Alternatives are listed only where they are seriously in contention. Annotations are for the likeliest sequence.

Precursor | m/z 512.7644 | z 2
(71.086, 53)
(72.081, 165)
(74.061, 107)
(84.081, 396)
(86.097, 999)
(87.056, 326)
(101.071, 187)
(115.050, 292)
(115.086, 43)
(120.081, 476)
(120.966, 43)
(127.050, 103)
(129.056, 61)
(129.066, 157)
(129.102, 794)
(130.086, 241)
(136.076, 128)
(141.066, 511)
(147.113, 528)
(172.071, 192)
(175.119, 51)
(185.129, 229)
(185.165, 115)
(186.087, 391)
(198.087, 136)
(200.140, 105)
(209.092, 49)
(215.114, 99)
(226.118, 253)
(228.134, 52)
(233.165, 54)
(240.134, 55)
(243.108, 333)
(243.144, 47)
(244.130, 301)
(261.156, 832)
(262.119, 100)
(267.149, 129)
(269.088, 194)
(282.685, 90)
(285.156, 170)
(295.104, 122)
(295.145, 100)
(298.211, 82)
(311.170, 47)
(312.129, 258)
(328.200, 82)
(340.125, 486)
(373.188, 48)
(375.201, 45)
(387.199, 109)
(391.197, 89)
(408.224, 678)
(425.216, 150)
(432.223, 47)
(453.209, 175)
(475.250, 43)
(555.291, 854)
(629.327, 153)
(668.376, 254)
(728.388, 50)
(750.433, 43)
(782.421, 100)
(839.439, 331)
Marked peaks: {"86.097": "imm L/I", "555.291": "y4", "261.156": "y2", "129.102": "y1-H2O", "408.224": "y3", "147.113": "y1", "340.125": "b5-NH3", "120.081": "imm F", "84.081": "imm K-NH3", "186.087": "b3", "243.108": "b4", "839.439": "y7", "87.056": "a2", "244.130": "y2-NH3", "115.050": "b2", "668.376": "y5", "130.086": "y1-NH3", "172.071": "int GN", "101.071": "int GA-CO", "453.209": "b6-NH3", "285.156": "int GNI", "129.066": "int GA", "267.149": "int FF-CO", "200.140": "int NI-CO", "782.421": "y6", "295.145": "int FF", "262.119": "int FN", "215.114": "a4", "391.197": "y3-NH3", "228.134": "int NI", "432.223": "int GNIF", "243.144": "y2-H2O", "375.201": "int NIF"}
Rank 1: GGAGNIFFNK
Chance of being right: 0.99
Modifications: none | Elemental formula: C47H69N13O13 | Precursor mass error: +0.5 ppm | Backbone bonds with an ion: 8 of 9 | Protein match: Protein PAR32 (PAR32, Q12515) | Protein positions: 160-169 | Organism: Saccharomyces cerevisiae | Residues whose order the peaks leave open: none

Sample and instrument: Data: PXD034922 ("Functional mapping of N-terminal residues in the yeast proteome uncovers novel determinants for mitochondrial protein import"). Organism(s): Saccharomyces cerevisiae. Conditions of this sample: strain: BY4741; material: cells; genotype: ARD1-protein A tagged; treatment: bait Ard1p (NatA); extract: IgG affinity purification of translating ribosomes (sel-TRAP). Proteolysis: trypsin. MS/MS on Q Exactive, fragmentation by HCD.